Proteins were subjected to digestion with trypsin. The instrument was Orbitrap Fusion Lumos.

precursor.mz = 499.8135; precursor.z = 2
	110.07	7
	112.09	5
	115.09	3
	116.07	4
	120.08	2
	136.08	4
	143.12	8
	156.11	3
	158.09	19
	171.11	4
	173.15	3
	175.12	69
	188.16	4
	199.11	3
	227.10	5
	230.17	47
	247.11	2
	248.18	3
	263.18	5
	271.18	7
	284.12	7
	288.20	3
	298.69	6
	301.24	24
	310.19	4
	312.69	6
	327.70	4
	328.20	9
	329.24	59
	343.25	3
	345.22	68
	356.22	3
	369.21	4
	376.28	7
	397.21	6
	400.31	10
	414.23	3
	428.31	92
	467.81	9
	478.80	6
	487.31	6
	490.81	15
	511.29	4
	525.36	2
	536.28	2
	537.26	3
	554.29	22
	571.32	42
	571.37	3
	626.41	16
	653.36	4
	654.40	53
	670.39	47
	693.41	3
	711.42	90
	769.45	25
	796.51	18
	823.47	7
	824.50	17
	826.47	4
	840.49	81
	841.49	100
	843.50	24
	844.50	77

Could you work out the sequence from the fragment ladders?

The precursor m/z of 499.8135 at charge 2+ translates to a neutral mass of 997.612 Da.

y fragments, read from the C-terminus, starting with one water and one proton (19.018):
y1 175.12: +156.10 = R
y2 288.20: +113.08 = L/I
y3 345.22: +57.02 = G
y5 571.32: +226.10 = a mass that would fit E + P
y6 670.39: +99.07 = V
Whole peptide (MH+) minus the last y ion: 328.23 = V with the terminal +229.16

b-ion series, N-terminus onward, starting at 1.007 (a proton):
b1 329.24: +328.23 = V with the terminal +229.16
b2 428.31: +99.07 = V
b3 525.36: +97.05 = P
b4 654.40: +129.04 = E
b5 711.42: +57.02 = G
b6 824.50: +113.08 = L/I
The last b ion falls 156.11 short of MH+ minus water, which corresponds to R

We match the spectrum to [TMT6plex]-VVPEGIR, calculated mass 997.612 Da. The mass differences alone cannot distinguish L from I.

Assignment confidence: confident
Peak assignments: 428.31 is b2 | 711.42 is b5 | 175.12 is y1 | 345.22 is y3 | 329.24 is b1 | 654.40 is b4 | 670.39 is y6 | 230.17 is intact tag | 571.32 is y5 | 301.24 is a1 | 554.29 is y5-NH3 | 158.09 is y1-NH3 | 796.51 is a6 | 824.50 is b6 | 626.41 is a4 | 490.81 is precursor-H2O++ | 400.31 is a2 | 328.20 is y3-NH3 | 143.12 is int. GI-CO | 271.18 is y2-NH3 | 284.12 is int. PEG | 397.21 is int. PEGI | 227.10 is int. PE | 112.09 is imm. R-NH3 | 171.11 is int. GI | 653.36 is y6-NH3 | 693.41 is b5-H2O | 288.20 is y2 | 199.11 is int. PE-CO | 525.36 is b3